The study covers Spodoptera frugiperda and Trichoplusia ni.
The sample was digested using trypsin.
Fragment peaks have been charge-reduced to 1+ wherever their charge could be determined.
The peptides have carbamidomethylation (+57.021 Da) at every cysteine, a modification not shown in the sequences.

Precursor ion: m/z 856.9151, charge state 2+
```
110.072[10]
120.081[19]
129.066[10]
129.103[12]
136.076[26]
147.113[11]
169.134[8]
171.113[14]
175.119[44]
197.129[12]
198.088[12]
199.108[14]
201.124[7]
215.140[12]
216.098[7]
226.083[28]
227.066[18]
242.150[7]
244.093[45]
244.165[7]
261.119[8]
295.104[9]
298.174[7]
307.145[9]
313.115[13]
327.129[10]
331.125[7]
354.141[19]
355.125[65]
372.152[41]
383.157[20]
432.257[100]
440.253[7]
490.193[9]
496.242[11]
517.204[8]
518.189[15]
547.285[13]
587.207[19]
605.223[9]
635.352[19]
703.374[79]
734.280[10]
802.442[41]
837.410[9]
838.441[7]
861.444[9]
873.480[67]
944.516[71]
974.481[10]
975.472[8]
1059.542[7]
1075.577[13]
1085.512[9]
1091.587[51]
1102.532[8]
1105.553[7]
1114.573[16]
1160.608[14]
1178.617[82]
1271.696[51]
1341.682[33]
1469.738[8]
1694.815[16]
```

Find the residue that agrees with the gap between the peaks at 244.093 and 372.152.
Observed 128.059, residue mass 128.059, matched to glutamine (Q).

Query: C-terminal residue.
It is arginine (R).

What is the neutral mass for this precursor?
Neutral mass = 2 × (m/z − 1.00728) = 1711.816 Da.

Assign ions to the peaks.
y1 at 175.119 | y4 at 432.257 | y5 at 547.285 | y7 at 703.374 | y8 at 802.442 | y9 at 873.480 | y10 at 944.516 | y11 at 1091.587 | y12 at 1178.617 | y13 at 1341.682 | y14 at 1469.738 | b2 at 244.093 | b3 at 372.152 | y12-H2O at 1160.608 | b2-H2O at 226.083 | b2-NH3 at 227.066 | b3-H2O at 354.141 | b3-NH3 at 355.125 | b4-H2O at 517.204 | b4-NH3 at 518.189 | b5-NH3 at 605.223 | a2 at 216.098 | int(AV) at 171.113 | int(SL) at 201.124 | int(AAV) at 242.150 | imm. F at 120.081 | imm. Y at 136.076

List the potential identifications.
1. QDQYSFAAVGVDGSLR - near certain

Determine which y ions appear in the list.
y1, y4, y5, y7, y8, y9, y10, y11, y12, y13 and y14.